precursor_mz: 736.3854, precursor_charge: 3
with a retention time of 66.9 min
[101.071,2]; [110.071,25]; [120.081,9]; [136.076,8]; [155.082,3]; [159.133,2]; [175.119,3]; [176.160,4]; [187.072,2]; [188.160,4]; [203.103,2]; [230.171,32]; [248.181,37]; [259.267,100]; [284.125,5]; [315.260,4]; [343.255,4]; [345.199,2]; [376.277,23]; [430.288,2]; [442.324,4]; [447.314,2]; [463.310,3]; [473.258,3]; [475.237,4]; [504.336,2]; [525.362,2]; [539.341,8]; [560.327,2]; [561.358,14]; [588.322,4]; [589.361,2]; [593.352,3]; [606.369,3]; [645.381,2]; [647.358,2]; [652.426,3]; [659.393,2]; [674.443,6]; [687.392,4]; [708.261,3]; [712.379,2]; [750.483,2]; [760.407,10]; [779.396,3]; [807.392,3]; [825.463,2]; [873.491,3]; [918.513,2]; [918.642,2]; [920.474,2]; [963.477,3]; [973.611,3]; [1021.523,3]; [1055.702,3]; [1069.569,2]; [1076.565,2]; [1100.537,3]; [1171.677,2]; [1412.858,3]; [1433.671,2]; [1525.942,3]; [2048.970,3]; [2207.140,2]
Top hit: (tmt)-STLNDITETGM(ox)M(ox)LYK(tmt)
P(correct): 90%
Chemical formula: C89[13C]8H161N19[15N]2O32S2 | Precursor error: +3.5 ppm | Backbone bonds with an ion: 6 of 14 | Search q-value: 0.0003 | Taxon: Bacillus subtilis | Order not fixed by the main ion series: S1-N4, T7-M12
Fragment annotation: 136.08 (imm(Y)); 230.17 (intact tag); 376.28 (y1); 539.34 (y2); 645.38 (b4); 652.43 (y3); 760.41 (b5); 873.49 (b6); 2207.14 (parent)

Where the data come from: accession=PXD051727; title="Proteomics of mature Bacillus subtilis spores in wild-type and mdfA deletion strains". The sample under study is from Bacillus subtilis PY79. The sample: strain: PY79; material: mature spores; extract: high pH reversed-phase peptide fraction; fraction: 4. Proteolysis: trypsin. Instrument = Orbitrap Fusion.